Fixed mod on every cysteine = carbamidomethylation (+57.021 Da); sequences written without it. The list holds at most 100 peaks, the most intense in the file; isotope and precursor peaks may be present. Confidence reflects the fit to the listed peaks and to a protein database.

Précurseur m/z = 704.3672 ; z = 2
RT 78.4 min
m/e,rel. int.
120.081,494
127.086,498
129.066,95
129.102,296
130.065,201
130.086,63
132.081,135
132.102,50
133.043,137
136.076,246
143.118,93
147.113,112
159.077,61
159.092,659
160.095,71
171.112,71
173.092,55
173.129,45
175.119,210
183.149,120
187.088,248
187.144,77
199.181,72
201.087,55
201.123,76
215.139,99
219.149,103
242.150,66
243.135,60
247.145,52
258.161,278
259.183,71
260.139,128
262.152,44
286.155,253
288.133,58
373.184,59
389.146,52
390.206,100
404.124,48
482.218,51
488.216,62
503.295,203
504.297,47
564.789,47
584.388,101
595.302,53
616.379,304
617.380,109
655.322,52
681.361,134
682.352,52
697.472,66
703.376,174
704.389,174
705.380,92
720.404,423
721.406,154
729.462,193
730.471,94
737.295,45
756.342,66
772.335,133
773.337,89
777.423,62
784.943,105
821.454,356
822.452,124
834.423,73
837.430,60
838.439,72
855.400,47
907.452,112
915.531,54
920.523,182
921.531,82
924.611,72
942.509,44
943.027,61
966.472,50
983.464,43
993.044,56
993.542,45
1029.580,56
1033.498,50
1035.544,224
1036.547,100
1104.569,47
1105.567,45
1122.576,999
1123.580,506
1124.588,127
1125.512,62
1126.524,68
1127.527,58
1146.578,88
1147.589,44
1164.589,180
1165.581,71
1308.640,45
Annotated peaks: imm(F) = 120.081, imm(W) = 159.092, imm(W)+i = 160.095, y1 = 175.119, a2 = 258.161, b2 = 286.155, b3 = 373.184, WSD internal = 389.146, b4 = 488.216, y6 = 720.404, y6+i = 721.406, y7 = 821.454, y7+i = 822.452, y8 = 920.523, y8+i = 921.531, y9 = 1035.544, y9+i = 1036.547, y10-H2O = 1104.569, y10-H2O+i = 1105.567, y10 = 1122.576, y10+i = 1123.580, y10+2i = 1124.588, y11 = 1308.640
Assignment: VWSDVTPLSFTR
Conf.: 99%
Modifications: none
Molecular formula: C65H98N16O19
Bonds covered: 7 of 11
Protein match: 72 kDa type IV collagenase (mmp2, A0A8C4DHJ8)
Position in protein: 150-161
Protein's organism: Dicentrarchus labrax
Observed mass: 1406.720 Da
Order taken from the database: P7-T11

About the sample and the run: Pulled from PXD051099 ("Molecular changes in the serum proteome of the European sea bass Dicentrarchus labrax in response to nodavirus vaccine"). Sample: Dicentrarchus labrax. Sample details: material: blood serum. Protease used: trypsin. The peptides were measured on Orbitrap Exploris 480.